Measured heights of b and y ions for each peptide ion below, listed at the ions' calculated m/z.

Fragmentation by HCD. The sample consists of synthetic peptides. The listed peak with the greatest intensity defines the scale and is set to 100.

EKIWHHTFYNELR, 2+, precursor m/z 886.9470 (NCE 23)
<peaks>
(175.119,23%) y1
(258.145,15%) b2
(288.203,44%) y2
(371.229,31%) b3
(557.308,24%) b4
(694.367,63%) b5
(701.836,72%) y10++
(758.378,58%) y11++
(822.426,14%) y12++
(831.426,24%) b6
(841.420,17%) y6
(942.468,41%) y7
(1079.527,100%) y8
(1079.542,100%) b8
(1216.586,56%) y9
(1402.665,28%) y10
(1485.691,16%) b11
</peaks>

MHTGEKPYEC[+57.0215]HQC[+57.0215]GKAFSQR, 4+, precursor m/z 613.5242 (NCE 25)
<peaks>
(269.107,43%) b2
(370.154,4%) b3
(460.208,4%) y11+++
(541.264,4%) y9++
(589.928,12%) y14+++
(608.315,7%) y5
(615.261,8%) b15+++
(617.255,2%) b10++
(638.940,5%) b16+++
(689.809,4%) y11++
(694.648,18%) y17+++
(728.330,100%) y18+++
(754.330,3%) y12++
(759.659,4%) b19+++
(774.016,21%) y19+++
(884.388,9%) y14++
</peaks>

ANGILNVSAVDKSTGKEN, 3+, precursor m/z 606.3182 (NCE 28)
<peaks>
(133.061,18%) y1
(186.087,15%) b2
(243.109,22%) b3
(262.103,2%) y2
(356.193,8%) b4
(439.714,2%) y8++
(524.767,3%) y10++
(568.283,20%) y11++
(617.817,15%) y12++
(635.299,4%) y6
(674.839,40%) y13++
(731.381,100%) y14++
(763.394,3%) y7
(787.923,12%) y15++
(816.434,43%) y16++
(878.421,5%) y8
(977.490,4%) y9
(1135.559,10%) y11
</peaks>